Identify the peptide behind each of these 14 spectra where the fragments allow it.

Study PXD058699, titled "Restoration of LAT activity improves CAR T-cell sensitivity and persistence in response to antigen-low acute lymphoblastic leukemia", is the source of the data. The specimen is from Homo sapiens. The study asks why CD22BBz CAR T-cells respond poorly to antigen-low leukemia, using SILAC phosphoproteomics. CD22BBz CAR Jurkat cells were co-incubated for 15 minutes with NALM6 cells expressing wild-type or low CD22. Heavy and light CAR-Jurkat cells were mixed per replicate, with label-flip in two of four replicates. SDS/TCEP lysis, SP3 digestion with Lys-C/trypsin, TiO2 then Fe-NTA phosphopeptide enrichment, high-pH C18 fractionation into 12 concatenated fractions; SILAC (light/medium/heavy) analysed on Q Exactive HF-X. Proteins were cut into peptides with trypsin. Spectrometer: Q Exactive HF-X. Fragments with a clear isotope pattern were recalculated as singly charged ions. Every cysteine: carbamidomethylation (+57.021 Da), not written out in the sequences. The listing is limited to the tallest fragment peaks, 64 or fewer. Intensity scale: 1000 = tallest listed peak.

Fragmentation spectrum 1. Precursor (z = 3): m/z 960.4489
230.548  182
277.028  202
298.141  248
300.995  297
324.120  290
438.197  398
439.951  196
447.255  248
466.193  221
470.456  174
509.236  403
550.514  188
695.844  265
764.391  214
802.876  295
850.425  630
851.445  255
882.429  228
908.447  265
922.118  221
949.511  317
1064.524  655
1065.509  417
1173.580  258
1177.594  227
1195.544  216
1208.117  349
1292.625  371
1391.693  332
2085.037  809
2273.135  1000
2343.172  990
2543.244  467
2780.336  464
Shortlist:
  AS(+79.97)PEAASTPRDPIDVDLDVSNTTTAQK - 90%
Elemental formula: C116H192N33O50P
Precursor mass error: +0.5 ppm
Peak identities: {"447.26": "y4", "850.43": "y8", "949.51": "y9", "1064.52": "y10", "1177.59": "y11", "1292.63": "y12", "1391.69": "y13", "2085.04": "y19", "2273.14": "y21", "1208.12": "y23++", "438.20": "b5-H3PO4", "509.24": "b6-H3PO4", "1065.51": "b11-H3PO4", "695.84": "b14-H3PO4++", "802.88": "b16-H3PO4++", "298.14": "internal PEA"}

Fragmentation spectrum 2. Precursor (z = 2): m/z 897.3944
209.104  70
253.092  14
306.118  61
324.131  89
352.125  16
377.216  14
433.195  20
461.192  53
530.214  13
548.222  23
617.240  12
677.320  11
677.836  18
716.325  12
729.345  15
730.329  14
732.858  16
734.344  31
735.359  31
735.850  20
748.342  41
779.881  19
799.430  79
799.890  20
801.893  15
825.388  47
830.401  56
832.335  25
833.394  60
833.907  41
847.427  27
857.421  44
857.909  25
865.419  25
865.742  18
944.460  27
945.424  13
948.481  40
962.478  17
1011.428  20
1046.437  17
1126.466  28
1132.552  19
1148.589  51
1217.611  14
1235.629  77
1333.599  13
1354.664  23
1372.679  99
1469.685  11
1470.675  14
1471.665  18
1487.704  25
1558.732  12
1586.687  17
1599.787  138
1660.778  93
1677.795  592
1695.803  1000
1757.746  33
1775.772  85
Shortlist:
  HADHSSLTLGS(+79.97)GSSTTR - 35%
  HADHSSLTLGSGSS(+79.97)TTR - 30%
  HADHSSLTLGSGS(+79.97)STTR - 30%
Same sequence; the site is what is uncertain.
Peak identities, taking the likeliest candidate: {"377.22": "y3", "832.34": "y8", "1046.44": "y10", "1333.60": "y13", "1470.68": "y14", "209.10": "b2", "324.13": "b3", "461.19": "b4", "548.22": "b5", "748.34": "b7", "962.48": "b9", "677.32": "y7-H3PO4", "734.34": "y8-H3PO4", "847.43": "y9-H3PO4", "948.48": "y10-H3PO4", "1148.59": "y12-H3PO4", "1235.63": "y13-H3PO4", "1372.68": "y14-H3PO4", "1487.70": "y15-H3PO4", "1558.73": "y16-H3PO4", "779.88": "y16-H3PO4++", "306.12": "b3-H2O", "530.21": "b5-H2O", "617.24": "b6-H2O", "730.33": "b7-H2O", "944.46": "b9-H2O", "433.20": "a4"}

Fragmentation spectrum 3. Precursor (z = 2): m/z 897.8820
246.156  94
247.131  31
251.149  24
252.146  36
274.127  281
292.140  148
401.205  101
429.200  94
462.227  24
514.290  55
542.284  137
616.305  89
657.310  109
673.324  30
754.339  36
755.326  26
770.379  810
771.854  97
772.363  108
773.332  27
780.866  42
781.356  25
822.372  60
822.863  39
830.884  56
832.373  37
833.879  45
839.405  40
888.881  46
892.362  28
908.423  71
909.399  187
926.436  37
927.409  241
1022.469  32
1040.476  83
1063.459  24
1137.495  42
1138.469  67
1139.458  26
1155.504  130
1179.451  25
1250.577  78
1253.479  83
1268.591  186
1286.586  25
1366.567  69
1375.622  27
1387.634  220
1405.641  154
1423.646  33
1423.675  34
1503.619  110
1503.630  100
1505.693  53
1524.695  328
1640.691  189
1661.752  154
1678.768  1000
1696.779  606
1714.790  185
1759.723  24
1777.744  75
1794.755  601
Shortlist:
  GPHHLDNSS(+79.97)PGPGSEAR - 90%
  GPHHLDNS(+79.97)SPGPGSEAR - 5%
Same sequence; the site is what is uncertain.
Elemental formula: C70H108N25O29P
Precursor mass error: +0.7 ppm
Peak identities, taking the likeliest candidate: {"246.16": "y2", "462.23": "y4", "616.31": "y6", "673.32": "y7", "770.38": "y8", "1253.48": "y12", "1366.57": "y13", "1503.62": "y14", "1640.69": "y15", "292.14": "b3", "429.20": "b4", "542.28": "b5", "657.31": "b6", "1179.45": "b11", "839.41": "y9-H3PO4", "926.44": "y10-H3PO4", "1040.48": "y11-H3PO4", "1155.50": "y12-H3PO4", "1268.59": "y13-H3PO4", "1405.64": "y14-H3PO4", "771.85": "y15-H3PO4++", "274.13": "b3-H2O", "927.41": "b9-H3PO4", "401.21": "a4", "514.29": "a5", "888.88": "precursor-H2O++", "1794.76": "precursor", "251.15": "internal HL"}

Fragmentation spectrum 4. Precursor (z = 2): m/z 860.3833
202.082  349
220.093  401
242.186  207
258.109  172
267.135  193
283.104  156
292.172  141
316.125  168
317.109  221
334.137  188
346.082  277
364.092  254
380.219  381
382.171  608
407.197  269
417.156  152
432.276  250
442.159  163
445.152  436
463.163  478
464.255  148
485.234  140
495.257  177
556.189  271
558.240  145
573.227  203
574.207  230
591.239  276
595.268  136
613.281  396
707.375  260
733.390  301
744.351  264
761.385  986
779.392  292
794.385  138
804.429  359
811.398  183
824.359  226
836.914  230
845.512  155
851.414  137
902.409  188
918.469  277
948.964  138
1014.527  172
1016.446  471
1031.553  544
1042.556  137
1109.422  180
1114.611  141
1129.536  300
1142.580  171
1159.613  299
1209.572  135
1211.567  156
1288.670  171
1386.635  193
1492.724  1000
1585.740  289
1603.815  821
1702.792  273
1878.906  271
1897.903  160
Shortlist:
  LKSSTS(+79.97)FANIQENSN - 35%
  LKSS(+79.97)TSFANIQENSN - 25%
  LKS(+79.97)STSFANIQENSN - 20%
  LKSST(+79.97)SFANIQENSN - 20%
Same sequence; the site is what is uncertain.
Peak identities, taking the likeliest candidate: {"220.09": "y2", "334.14": "y3", "591.24": "y5", "242.19": "b2", "902.41": "b8", "1016.45": "b9", "1129.54": "b10", "1386.64": "b12", "202.08": "y2-H2O", "316.13": "y3-H2O", "317.11": "y3-NH3", "573.23": "y5-H2O", "574.21": "y5-NH3", "733.39": "b7-H3PO4", "804.43": "b8-H3PO4", "918.47": "b9-H3PO4", "1031.55": "b10-H3PO4", "1159.61": "b11-H3PO4", "1288.67": "b12-H3PO4", "811.40": "precursor-H3PO4++", "485.23": "internal NIQE"}

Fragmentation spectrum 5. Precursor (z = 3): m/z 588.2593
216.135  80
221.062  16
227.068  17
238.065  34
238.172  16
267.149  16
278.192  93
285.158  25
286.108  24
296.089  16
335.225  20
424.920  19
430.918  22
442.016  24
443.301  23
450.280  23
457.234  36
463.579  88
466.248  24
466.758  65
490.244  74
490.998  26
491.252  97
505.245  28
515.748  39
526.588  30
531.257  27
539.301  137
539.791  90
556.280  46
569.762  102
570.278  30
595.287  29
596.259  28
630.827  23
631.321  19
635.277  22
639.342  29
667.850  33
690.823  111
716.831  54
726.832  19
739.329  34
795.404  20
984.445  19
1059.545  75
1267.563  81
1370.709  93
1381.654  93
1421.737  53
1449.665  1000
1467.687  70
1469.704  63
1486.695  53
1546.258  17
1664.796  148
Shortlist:
  SKS(+79.97)IEEREEEYQR - 70%
  S(+79.97)KSIEEREEEYQR - 30%
Same sequence; the site is what is uncertain.
Peak identities, taking the likeliest candidate: {"466.25": "y3", "595.29": "y4", "505.25": "y7++", "569.76": "y8++", "1267.56": "y9", "690.82": "y10++", "216.14": "b2", "1449.67": "y11-H3PO4", "285.16": "b3-H3PO4"}

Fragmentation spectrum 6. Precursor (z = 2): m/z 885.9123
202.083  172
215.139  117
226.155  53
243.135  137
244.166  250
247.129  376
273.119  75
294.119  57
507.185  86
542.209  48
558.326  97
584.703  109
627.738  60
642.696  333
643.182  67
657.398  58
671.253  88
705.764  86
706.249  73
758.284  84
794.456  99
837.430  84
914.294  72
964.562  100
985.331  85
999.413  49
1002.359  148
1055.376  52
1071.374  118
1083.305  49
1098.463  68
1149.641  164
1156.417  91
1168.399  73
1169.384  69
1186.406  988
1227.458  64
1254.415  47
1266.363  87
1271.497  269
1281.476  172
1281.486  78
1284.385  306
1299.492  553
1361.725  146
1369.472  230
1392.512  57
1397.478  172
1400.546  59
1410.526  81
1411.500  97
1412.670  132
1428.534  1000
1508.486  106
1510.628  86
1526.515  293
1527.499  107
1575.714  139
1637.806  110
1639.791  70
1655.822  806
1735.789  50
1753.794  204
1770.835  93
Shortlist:
  QGGS(+79.97)PDGQGLHVSNLPK - 90%
Elemental formula: C71H116N23O28P
Precursor mass error: +0.2 ppm
Peak identities: {"244.17": "y2", "558.33": "y5", "657.40": "y6", "794.46": "y7", "964.56": "y9", "1149.64": "y11", "1361.73": "y13", "226.16": "y2-H2O", "1510.63": "b15-NH3", "1770.84": "precursor"}

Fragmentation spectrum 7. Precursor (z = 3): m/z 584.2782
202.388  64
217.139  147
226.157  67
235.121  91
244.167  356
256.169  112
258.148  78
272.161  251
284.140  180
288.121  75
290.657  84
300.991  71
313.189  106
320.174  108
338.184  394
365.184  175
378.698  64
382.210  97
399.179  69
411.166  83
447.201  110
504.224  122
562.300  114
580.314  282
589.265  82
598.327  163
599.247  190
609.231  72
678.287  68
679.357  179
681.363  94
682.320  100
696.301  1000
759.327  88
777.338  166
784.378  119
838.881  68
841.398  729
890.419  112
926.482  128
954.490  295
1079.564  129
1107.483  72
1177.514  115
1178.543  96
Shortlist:
  SLHPWYGITPTSS(+79.97)PK - 98%
Elemental formula: C78H116N19O25P
Precursor mass error: +0.0 ppm
Peak identities: {"244.17": "y2", "411.17": "y3", "599.25": "y5", "696.30": "y6", "399.18": "y7++", "338.18": "b3", "784.38": "b6", "841.40": "b7", "954.49": "b8", "226.16": "y2-H2O", "313.19": "y3-H3PO4", "598.33": "y6-H3PO4", "678.29": "y6-H2O", "320.17": "b3-H2O", "235.12": "internal HP", "272.16": "internal GIT", "284.14": "internal PW", "504.22": "internal PWYG"}

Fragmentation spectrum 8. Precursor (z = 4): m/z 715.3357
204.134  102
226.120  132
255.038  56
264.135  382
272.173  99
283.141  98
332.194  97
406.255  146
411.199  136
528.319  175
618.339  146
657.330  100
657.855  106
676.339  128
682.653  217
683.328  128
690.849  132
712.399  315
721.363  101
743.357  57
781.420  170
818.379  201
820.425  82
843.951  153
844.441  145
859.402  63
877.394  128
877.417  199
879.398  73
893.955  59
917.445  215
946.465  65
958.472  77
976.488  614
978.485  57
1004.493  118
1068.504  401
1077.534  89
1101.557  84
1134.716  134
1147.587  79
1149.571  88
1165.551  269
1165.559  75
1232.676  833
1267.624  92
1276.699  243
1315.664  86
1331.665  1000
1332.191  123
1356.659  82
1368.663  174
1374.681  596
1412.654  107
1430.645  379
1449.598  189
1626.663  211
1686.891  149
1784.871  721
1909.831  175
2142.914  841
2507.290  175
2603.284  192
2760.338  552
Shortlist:
  SS(+79.97)PSARPPDVPGQQPQAAKS(+79.97)PSPVQGK - 65%
  S(+79.97)SPSARPPDVPGQQPQAAKS(+79.97)PSPVQGK - 15%
  SSPS(+79.97)ARPPDVPGQQPQAAKS(+79.97)PSPVQGK - 5%
Same sequence; the site is what is uncertain.
Peak identities, taking the likeliest candidate: {"204.13": "y2", "332.19": "y3", "528.32": "y5", "712.40": "y7", "879.40": "y8", "1149.57": "y11", "1374.68": "y13", "1784.87": "y17", "255.04": "b2", "781.42": "y8-H3PO4", "1276.70": "y13-H3PO4", "1356.66": "y13-H2O", "743.36": "y14-NH3++", "1686.89": "y17-H3PO4", "843.95": "y17-H3PO4++", "877.42": "b9-H3PO4", "976.49": "b10-H3PO4", "1165.55": "b23-H3PO4++", "690.85": "precursor-H3PO4++++", "283.14": "internal PGQ", "411.20": "internal PGQQ"}

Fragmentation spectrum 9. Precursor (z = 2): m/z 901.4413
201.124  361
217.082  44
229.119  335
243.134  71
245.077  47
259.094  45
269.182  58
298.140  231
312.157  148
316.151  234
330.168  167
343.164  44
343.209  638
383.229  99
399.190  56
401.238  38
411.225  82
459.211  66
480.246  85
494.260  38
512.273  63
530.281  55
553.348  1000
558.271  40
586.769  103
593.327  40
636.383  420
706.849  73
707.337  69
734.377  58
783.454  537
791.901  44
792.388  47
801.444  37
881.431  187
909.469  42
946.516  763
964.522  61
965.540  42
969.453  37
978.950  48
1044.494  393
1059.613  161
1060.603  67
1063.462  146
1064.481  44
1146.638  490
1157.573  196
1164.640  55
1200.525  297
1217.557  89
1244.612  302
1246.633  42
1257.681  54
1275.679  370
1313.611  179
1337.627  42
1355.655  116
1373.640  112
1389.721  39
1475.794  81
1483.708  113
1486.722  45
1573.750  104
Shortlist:
  VESLESLYFT(+79.97)PIPAR - 99%
Elemental formula: C80H125N18O27P
Precursor mass error: -1.0 ppm
Peak identities: {"343.21": "y3", "553.35": "y5", "881.43": "y7", "1044.49": "y8", "1157.57": "y9", "1244.61": "y10", "1373.64": "y11", "1486.72": "y12", "1573.75": "y13", "229.12": "b2", "316.15": "b3", "558.27": "b5", "636.38": "y6-H3PO4", "783.45": "y7-H3PO4", "946.52": "y8-H3PO4", "1059.61": "y9-H3PO4", "1146.64": "y10-H3PO4", "1275.68": "y11-H3PO4", "1355.66": "y11-H2O", "1475.79": "y13-H3PO4", "298.14": "b3-H2O", "411.23": "b4-H2O", "201.12": "a2", "530.28": "a5", "217.08": "internal ES", "243.13": "internal LE", "312.16": "internal ESL-H2O", "330.17": "internal ESL", "459.21": "internal ESLE"}

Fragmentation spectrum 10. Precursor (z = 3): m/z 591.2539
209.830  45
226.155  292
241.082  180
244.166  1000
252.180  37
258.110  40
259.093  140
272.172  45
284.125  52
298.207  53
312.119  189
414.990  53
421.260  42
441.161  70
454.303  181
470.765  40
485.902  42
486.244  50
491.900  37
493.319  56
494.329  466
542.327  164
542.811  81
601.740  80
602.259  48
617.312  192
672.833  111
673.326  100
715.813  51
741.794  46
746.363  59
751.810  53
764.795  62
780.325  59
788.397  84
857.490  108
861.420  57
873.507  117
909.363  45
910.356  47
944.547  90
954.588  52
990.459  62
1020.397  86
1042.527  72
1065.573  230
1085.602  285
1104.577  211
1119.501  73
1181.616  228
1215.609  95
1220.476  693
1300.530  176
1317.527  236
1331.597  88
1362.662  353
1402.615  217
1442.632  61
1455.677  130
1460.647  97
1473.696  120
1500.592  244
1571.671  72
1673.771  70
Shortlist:
  (-17.03)-QAEEECAHRGS(+79.97)PLPK - 99%
Elemental formula: C70H111N22O28PS
Precursor mass error: +0.1 ppm
Peak identities: {"244.17": "y2", "454.30": "y4", "486.24": "y8++", "1042.53": "y9", "1331.60": "y11", "1460.65": "y12", "312.12": "b3", "441.16": "b4", "764.80": "b13++", "226.16": "y2-H2O", "873.51": "y8-H3PO4", "944.55": "y9-H3PO4", "1104.58": "y10-H3PO4", "617.31": "y11-H3PO4++", "1362.66": "y12-H3PO4", "1442.63": "y12-H2O", "1571.67": "y13-H2O", "746.36": "y13-H3PO4++", "1220.48": "b11-H3PO4", "1317.53": "b12-H3PO4", "715.81": "b13-H3PO4++", "284.13": "a3", "241.08": "internal EE-H2O", "259.09": "internal EE"}

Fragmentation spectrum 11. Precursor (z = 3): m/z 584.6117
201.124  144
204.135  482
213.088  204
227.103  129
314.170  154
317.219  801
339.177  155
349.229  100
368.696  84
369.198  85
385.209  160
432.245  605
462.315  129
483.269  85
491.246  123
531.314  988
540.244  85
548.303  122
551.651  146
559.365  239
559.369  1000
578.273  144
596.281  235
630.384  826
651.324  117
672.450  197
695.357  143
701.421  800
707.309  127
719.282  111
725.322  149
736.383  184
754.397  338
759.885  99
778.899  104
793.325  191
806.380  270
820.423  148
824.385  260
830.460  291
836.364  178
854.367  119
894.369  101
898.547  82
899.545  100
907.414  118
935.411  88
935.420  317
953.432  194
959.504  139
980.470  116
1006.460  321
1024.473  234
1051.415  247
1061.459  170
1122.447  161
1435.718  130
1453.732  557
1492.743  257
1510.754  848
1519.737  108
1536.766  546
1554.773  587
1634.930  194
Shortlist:
  VTS(+79.97)RGPDEEAVVDLGK - 70%
  VT(+79.97)SRGPDEEAVVDLGK - 25%
Same sequence; the site is what is uncertain.
Peak identities, taking the likeliest candidate: {"204.14": "y2", "317.22": "y3", "432.25": "y4", "531.31": "y5", "630.38": "y6", "701.42": "y7", "830.46": "y8", "959.50": "y9", "201.12": "b2", "793.33": "b7", "1051.42": "b9", "1122.45": "b10", "1453.73": "y14-H3PO4", "1554.77": "y15-H3PO4", "483.27": "b5-H3PO4", "824.39": "b8-H3PO4", "953.43": "b9-H3PO4", "1024.47": "b10-H3PO4", "213.09": "internal PD", "314.17": "internal VVD", "385.21": "internal AVVD"}

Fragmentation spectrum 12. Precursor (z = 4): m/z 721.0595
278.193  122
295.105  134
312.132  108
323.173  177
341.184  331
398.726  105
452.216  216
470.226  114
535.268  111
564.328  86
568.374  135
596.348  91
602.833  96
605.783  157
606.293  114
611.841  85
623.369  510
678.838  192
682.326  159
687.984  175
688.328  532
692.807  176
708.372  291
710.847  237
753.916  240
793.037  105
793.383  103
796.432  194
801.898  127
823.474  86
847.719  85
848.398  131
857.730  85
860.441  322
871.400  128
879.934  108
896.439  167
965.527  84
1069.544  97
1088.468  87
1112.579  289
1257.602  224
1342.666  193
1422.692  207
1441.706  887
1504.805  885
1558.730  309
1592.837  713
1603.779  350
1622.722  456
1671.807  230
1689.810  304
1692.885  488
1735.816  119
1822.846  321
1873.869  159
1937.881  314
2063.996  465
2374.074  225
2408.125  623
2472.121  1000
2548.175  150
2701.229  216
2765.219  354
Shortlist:
  GNAS(+79.97)PGAATHDSLSDYGPQDSRPTPM(+15.99)R - 85%
Elemental formula: C114H178N37O47PS
Precursor mass error: -1.6 ppm
Peak identities: {"860.44": "y7", "1257.60": "y11", "710.85": "y12++", "1622.72": "y14", "1735.82": "y15", "1822.85": "y16", "1937.88": "y17", "2472.12": "y23", "678.84": "y12-CH4SO++", "1558.73": "y14-CH4SO", "1671.81": "y15-CH4SO", "1873.87": "y17-CH4SO", "2408.13": "y23-CH4SO", "312.13": "b4-H3PO4"}

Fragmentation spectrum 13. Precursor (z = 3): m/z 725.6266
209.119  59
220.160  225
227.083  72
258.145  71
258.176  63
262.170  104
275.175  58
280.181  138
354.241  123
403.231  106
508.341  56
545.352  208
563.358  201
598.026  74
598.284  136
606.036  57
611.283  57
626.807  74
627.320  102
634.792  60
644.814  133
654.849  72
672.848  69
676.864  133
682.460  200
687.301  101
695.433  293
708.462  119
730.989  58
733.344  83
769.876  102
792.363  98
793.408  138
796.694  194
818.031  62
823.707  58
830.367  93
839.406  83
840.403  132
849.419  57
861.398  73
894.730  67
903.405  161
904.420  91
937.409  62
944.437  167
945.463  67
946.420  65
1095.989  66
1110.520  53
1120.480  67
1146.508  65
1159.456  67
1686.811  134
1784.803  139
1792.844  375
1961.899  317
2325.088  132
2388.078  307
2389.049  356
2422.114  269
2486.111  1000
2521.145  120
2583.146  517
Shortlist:
  WGS(+79.97)QGNRTPS(+79.97)PNSNEQQK - 55%
  WGS(+79.97)QGNRT(+79.97)PSPNSNEQQK - 20%
  WGSQGNRT(+79.97)PS(+79.97)PNSNEQQK - 15%
Same sequence; the site is what is uncertain.
Peak identities, taking the likeliest candidate: {"275.18": "y2", "403.23": "y3", "733.34": "y6", "944.44": "y8", "258.15": "y2-NH3", "830.37": "y7-NH3", "1110.52": "y10-H3PO4", "769.88": "y14-H3PO4++"}

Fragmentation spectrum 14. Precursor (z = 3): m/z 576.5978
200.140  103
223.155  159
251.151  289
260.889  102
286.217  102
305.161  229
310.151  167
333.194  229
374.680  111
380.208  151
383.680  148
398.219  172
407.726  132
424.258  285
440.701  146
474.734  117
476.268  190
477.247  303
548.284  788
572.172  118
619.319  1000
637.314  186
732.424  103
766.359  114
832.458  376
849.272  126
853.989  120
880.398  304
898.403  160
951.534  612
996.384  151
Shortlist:
  HLFSST(+79.97)ENLAAGSWK - 35%
  HLFSS(+79.97)TENLAAGSWK - 30%
  HLFS(+79.97)STENLAAGSWK - 30%
Same sequence; the site is what is uncertain.
Peak identities, taking the likeliest candidate: {"333.19": "y2", "477.25": "y4", "548.28": "y5", "619.32": "y6", "251.15": "b2", "398.22": "b3", "996.38": "b8", "380.21": "b3-H2O", "898.40": "b8-H3PO4", "223.16": "a2"}